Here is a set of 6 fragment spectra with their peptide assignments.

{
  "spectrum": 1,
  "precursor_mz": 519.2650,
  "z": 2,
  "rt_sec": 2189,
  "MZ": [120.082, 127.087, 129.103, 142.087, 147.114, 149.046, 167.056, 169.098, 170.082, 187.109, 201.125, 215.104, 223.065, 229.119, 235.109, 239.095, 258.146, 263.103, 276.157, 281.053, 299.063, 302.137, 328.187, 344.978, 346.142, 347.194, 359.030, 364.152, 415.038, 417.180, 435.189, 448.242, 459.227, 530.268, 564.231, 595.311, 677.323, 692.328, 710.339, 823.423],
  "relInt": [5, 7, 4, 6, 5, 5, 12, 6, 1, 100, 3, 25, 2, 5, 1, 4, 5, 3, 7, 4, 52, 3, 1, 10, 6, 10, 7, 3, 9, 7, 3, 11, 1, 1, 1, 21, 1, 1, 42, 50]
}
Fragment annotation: [(187.109, "a2"), (823.423, "y7"), (710.339, "y6"), (215.104, "b2"), (595.311, "y5"), (448.242, "y4"), (347.194, "y3"), (276.157, "y2"), (346.142, "int. N[Deamidated]FT-H2O"), (258.146, "y2-H2O"), (120.082, "immonium F"), (229.119, "int. IN[Deamidated]"), (147.114, "y1"), (129.103, "y1-H2O"), (364.152, "int. N[Deamidated]FT"), (302.137, "int. TAE"), (263.103, "int. N[Deamidated]F"), (435.189, "int. N[Deamidated]FTA"), (201.125, "int. IN[Deamidated]-CO"), (235.109, "int. N[Deamidated]F-CO"), (692.328, "y6-H2O"), (328.187, "b3")]
Peptide: DVIN[Deamidated]FTAEK, 0.99
Molecular formula: C46H72N10O17 | Share of listed intensity explained: 70% | Bond coverage: 7 of 8 | Organism: Homo sapiens | Measured neutral mass: 1036.515 Da | Order not fixed by the main ion series: D1-V2

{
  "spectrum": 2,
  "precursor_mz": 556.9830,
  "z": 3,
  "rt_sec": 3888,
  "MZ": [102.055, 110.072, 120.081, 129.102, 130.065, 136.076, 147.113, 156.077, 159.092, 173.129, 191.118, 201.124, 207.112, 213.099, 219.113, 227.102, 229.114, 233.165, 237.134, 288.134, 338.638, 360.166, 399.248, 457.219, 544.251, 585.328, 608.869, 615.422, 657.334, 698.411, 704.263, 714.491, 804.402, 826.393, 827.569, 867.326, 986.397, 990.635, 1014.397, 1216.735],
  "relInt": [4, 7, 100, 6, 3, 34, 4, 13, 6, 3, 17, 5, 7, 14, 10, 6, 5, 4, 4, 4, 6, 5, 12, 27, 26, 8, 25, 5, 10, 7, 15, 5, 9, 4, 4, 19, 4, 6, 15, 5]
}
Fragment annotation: [(120.081, "immonium F"), (136.076, "immonium Y"), (608.869, "y10²⁺"), (191.118, "a2"), (219.113, "b2"), (227.102, "int. PE"), (990.635, "y8"), (129.102, "y1-H2O"), (615.422, "y5"), (714.491, "y6"), (1216.735, "y10"), (827.569, "y7"), (147.113, "y1"), (102.055, "immonium E"), (288.134, "b3-H2O")]
Peptide: FASFPEYLVVQIKK, 0.99
Molecular formula: C82H125N17O20 | Share of listed intensity explained: 50% | Bond coverage: 7 of 13 | Organism: Homo sapiens | Measured neutral mass: 1667.927 Da | Order not fixed by the main ion series: F1-A2, S3-F4, P5-E6, V10-K13

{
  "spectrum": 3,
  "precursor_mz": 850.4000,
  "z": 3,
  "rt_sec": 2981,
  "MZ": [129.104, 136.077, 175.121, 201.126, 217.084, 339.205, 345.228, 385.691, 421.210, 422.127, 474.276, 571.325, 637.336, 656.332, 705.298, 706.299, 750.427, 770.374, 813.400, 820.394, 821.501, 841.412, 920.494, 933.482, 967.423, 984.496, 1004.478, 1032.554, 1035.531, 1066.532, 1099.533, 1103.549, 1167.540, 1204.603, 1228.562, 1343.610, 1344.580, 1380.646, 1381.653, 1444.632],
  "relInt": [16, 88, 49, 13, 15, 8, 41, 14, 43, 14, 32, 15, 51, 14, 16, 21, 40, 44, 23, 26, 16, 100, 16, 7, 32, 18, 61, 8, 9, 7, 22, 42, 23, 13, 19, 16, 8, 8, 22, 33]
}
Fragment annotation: [(136.077, "immonium Y"), (637.336, "y5"), (175.121, "y1"), (345.228, "y3"), (750.427, "y6"), (1444.632, "y12"), (474.276, "y4"), (1099.533, "y9"), (1228.562, "y10"), (984.496, "y8"), (920.494, "y8-CH4SO"), (1343.610, "y11"), (1380.646, "y12-CH4SO")]
Peptide: MVIWGANAYVTDEDSM[Oxidation]IYEGIR, 0.90
Molecular formula: C112H169N27O37S2 | Share of listed intensity explained: 41% | Bond coverage: 10 of 21 | Organism: Homo sapiens | Measured neutral mass: 2548.178 Da | Order not fixed by the main ion series: M1-V10, S15-M16, G20-I21

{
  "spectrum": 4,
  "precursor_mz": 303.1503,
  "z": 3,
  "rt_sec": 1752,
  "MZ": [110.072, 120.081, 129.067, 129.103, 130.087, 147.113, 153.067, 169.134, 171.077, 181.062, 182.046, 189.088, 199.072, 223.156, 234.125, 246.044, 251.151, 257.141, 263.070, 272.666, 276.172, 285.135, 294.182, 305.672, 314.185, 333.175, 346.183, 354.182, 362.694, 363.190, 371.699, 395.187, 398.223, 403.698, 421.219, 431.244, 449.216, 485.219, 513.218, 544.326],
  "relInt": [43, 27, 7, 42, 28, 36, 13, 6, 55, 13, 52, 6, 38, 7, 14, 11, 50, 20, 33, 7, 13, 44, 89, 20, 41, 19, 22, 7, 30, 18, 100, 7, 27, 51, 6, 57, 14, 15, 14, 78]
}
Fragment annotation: [(371.699, "y6-CH4SO²⁺"), (294.182, "y2"), (544.326, "y4"), (431.244, "y3"), (403.698, "y6²⁺"), (251.151, "int. LH"), (285.135, "int. HF"), (110.072, "immonium H"), (129.103, "y1-H2O"), (314.185, "y5-CH4SO²⁺"), (199.072, "b2-H2O"), (147.113, "y1"), (263.070, "int. DM[Oxidation]"), (130.087, "y1-NH3"), (120.081, "immonium F"), (398.223, "int. LHF"), (346.183, "y5²⁺"), (257.141, "int. HF-CO"), (276.172, "y2-H2O"), (272.666, "y4²⁺"), (223.156, "int. LH-CO"), (395.187, "y6-NH3²⁺"), (189.088, "a2")]
Peptide: TDM[Oxidation]LHFK, 0.99
Molecular formula: C40H62N10O12S | Share of listed intensity explained: 73% | Bond coverage: 6 of 6 | Organism: Homo sapiens | Measured neutral mass: 906.429 Da | Order not fixed by the main ion series: none

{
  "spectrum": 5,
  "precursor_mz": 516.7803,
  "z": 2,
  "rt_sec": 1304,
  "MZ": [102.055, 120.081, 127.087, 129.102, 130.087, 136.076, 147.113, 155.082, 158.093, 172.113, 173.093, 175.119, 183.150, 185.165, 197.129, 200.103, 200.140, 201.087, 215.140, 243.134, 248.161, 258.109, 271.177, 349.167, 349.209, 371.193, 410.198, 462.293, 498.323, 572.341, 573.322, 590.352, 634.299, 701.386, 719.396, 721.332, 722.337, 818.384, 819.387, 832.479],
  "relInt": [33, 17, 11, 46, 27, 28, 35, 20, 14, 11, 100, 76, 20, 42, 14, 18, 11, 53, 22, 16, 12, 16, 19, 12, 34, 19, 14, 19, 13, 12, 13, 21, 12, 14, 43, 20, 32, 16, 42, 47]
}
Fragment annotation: [(173.093, "a2"), (201.087, "b2"), (832.479, "y7"), (129.102, "y1-H2O"), (719.396, "y6"), (147.113, "y1"), (349.209, "y3"), (102.055, "immonium E"), (130.087, "y1-NH3"), (215.140, "int. LT"), (590.352, "y5"), (371.193, "int. LEQ"), (462.293, "y4"), (258.109, "int. EQ"), (243.134, "int. Q[Deamidated]L"), (701.386, "y6-H2O"), (197.129, "int. LT-H2O"), (573.322, "y5-NH3"), (248.161, "y2"), (572.341, "y5-H2O")]
Peptide: AQ[Deamidated]LEQLTTK, 0.99
Molecular formula: C44H77N11O17 | Share of listed intensity explained: 57% | Bond coverage: 7 of 8 | Organism: Homo sapiens | Measured neutral mass: 1031.546 Da | Order not fixed by the main ion series: A1-Q2

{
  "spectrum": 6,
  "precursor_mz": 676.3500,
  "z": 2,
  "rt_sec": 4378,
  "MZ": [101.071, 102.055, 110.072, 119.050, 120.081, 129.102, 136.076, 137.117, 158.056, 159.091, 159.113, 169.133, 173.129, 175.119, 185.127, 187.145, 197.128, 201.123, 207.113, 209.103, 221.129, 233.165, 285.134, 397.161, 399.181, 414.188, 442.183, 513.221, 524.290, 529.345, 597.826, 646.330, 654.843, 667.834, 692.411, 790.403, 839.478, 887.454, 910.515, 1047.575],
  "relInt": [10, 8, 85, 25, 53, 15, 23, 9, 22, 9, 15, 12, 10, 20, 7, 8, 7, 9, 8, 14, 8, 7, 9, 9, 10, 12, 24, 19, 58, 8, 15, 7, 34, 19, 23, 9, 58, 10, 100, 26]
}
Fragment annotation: [(910.515, "y7"), (110.072, "immonium H"), (524.290, "y8²⁺"), (839.478, "y6"), (120.081, "immonium F"), (1047.575, "y8"), (442.183, "b3"), (692.411, "y5"), (136.076, "immonium Y"), (158.056, "b1"), (175.119, "y1"), (513.221, "b4"), (667.834, "precursor-NH3²⁺"), (597.826, "y9²⁺"), (209.103, "int. HA"), (414.188, "a3"), (101.071, "immonium Q"), (285.134, "int. FH"), (529.345, "y4")]
Peptide: [Carbamyl]-NFHAFYQLLR, 0.99
Molecular formula: C64H90N18O15 | Share of listed intensity explained: 72% | Bond coverage: 7 of 9 | Organism: Homo sapiens | Measured neutral mass: 1350.685 Da | Order not fixed by the main ion series: Q7-L9

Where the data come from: Taxonomy: Homo sapiens. The proteins underwent trypsin digestion. Which fragmentation method? HCD.